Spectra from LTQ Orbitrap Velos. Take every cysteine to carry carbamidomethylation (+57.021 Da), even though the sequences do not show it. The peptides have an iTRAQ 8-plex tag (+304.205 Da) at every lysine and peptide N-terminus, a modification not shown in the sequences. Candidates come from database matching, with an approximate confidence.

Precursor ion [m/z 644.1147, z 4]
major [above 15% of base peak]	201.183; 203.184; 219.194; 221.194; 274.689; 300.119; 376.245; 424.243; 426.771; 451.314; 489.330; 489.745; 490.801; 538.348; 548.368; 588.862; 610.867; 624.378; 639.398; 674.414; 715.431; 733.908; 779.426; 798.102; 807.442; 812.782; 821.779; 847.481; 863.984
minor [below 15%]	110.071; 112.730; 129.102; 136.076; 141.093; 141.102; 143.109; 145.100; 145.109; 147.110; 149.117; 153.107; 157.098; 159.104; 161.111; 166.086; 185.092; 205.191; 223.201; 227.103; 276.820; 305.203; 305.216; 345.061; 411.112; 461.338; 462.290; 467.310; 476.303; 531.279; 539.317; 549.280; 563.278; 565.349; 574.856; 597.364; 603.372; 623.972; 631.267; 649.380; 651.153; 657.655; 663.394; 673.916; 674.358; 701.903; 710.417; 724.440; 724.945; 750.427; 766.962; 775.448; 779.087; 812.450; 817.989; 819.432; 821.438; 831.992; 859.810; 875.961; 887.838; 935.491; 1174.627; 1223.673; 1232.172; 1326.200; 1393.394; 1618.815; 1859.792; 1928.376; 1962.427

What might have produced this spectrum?
AIPEGM[Oxidation]KDFIPSDPK
Assignment confidence: 0.98

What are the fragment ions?
| m/z | ion |
|---|---|
| 548.368 | y2 |
| 451.314 | y1 |
| 489.330 | b2 |
| 847.481 | y5 |
| 807.442 | b9^2 |
| 733.908 | b8^2 |
| 376.245 | b1 |
| 424.243 | y5^2 |
| 274.689 | y2^2 |
| 863.984 | b10^2 |
| 300.119 | internal-PSD |
| 715.431 | b4 |
| 750.427 | y4 |
| 305.216 | intact tag |
| 461.338 | a2 |
| 663.394 | y3 |

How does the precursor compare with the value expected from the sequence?
Theoretical m/z 644.1157; mass error -1.6 ppm.

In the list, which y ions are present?
y1, y2, y3, y4 and y5.

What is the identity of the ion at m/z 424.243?
The peak at m/z 424.243 is the ion y5^2, which here means the last 5 residues (PSDPK), charge 2+.